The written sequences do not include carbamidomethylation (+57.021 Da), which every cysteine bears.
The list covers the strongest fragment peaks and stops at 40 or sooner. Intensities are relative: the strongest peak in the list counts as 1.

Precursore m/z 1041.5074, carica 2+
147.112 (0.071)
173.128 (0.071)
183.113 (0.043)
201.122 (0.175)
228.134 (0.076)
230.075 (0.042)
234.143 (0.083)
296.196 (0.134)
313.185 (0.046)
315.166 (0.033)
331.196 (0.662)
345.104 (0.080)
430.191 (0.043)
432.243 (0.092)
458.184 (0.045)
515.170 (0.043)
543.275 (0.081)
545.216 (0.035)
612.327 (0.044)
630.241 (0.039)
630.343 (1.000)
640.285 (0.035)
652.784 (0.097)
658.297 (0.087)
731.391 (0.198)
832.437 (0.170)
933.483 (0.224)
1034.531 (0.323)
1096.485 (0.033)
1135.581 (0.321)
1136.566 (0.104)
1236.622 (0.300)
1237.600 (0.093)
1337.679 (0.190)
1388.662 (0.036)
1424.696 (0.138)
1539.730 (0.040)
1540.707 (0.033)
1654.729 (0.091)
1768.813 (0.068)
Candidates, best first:
1. LSINDDSTTTTTTTPTTPSK, 0.99
Bonds covered: 16 of 19; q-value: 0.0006; Protein's organism: Dictyostelium discoideum; Precursor neutral mass: 2081.000 Da
Fragment ions: y1 = 147.112, y2 = 234.143, y3 = 331.196, y4 = 432.243, y6 = 630.343, y7 = 731.391, y8 = 832.437, y9 = 933.483, y10 = 1034.531, y11 = 1135.581, y12 = 1236.622, y13 = 1337.679, y14 = 1424.696, y15 = 1539.730, y17 = 1768.813, b2 = 201.122, b5 = 543.275, b6 = 658.297, y3-H2O = 313.185, y6-H2O = 612.327, b2-H2O = 183.113, b3-H2O = 296.196, b6-H2O = 640.285, a2 = 173.128, IN internal = 228.134, ND internal = 230.075, SIN internal = 315.166, NDD internal = 345.104, SIND internal = 430.191, INDD internal = 458.184

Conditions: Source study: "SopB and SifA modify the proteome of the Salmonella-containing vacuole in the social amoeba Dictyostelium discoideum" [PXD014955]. Species in the dataset: Dictyostelium discoideum and Salmonella enterica subsp. enterica serovar Typhimurium str. 14028S. Sample details: fraction: gel slice 1. Cleaved with trypsin. Data were collected with HCD fragmentation on Q Exactive.